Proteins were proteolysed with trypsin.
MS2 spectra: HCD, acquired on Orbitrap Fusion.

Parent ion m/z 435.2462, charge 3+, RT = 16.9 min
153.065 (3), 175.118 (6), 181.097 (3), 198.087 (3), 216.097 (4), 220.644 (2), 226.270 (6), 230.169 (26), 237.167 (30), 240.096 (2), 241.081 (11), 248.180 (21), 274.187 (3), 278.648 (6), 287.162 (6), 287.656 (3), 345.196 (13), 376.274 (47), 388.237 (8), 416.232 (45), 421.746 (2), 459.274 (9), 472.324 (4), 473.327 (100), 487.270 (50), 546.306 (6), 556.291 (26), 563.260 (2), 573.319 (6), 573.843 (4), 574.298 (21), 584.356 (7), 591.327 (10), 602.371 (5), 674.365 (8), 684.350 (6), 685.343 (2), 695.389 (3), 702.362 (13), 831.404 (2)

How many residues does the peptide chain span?
The peptide has 8 residues.

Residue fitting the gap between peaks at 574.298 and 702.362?
That is a gap of 128.064, so it matches glutamine (Q) (residue mass 128.059).

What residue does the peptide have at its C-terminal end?
Lysine (K).

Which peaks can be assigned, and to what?
376.274: y1 +K(tmt)
473.327: y2 +P
237.167: y2^2+
602.371: y3 +E
345.196: b1 +(tmt)-D
416.232: b2 +A
487.270: b3 +A
574.298: b4 +S
702.362: b5 +Q
831.404: b6 +E
584.356: y3-H2O
556.291: b4-H2O
684.350: b5-H2O
388.237: a2
459.274: a3
546.306: a4
674.365: a5
198.087: int(SQ-H2O)
216.097: int(SQ)
230.169: tag ion

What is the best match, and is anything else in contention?
(tmt)-DAASQEPK(tmt), 99%

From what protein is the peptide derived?
Pre-mRNA-splicing factor ATP-dependent RNA helicase DHX16 (DHX16, O60231), residues 345 to 352.

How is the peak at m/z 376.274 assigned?
m/z 376.274 corresponds to y1, i.e. the last residue (K), charge 1+.